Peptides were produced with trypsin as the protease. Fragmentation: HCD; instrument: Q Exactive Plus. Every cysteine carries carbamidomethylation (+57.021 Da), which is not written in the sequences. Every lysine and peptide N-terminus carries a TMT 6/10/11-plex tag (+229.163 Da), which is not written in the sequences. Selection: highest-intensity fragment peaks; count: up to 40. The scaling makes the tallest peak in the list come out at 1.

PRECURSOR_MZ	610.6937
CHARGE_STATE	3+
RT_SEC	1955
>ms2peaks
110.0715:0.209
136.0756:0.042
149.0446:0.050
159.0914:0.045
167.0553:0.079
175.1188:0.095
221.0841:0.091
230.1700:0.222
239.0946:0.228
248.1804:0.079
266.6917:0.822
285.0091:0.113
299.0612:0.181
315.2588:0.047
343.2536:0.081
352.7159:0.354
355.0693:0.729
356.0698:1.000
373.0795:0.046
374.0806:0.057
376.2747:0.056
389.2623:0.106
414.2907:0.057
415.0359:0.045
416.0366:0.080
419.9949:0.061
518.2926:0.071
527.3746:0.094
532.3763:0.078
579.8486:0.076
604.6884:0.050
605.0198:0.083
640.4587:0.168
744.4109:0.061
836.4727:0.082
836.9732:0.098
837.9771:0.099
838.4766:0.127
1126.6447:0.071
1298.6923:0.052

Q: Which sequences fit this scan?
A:
1. IALLHYADGDKR (prob. 0.99)

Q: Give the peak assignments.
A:
175.1188,y1+
532.3763,y2+
266.6917,y2++
352.7159,y4++
744.4109,y11++
343.2536,b1+
414.2907,b2+
527.3746,b3+
640.4587,b4+
389.2623,b5++
1126.6447,b8+
1298.6923,b10+
315.2588,a1+
604.6884,parent-H2O+++
605.0198,parent-NH3+++
110.0715,immonium H
136.0756,immonium Y
230.1700,tag ion

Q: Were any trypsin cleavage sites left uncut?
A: 1, after K11.

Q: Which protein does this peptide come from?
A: Large ribosomal subunit protein uL2 (rplB, A0A6P1ZCN1), residues 91 to 102.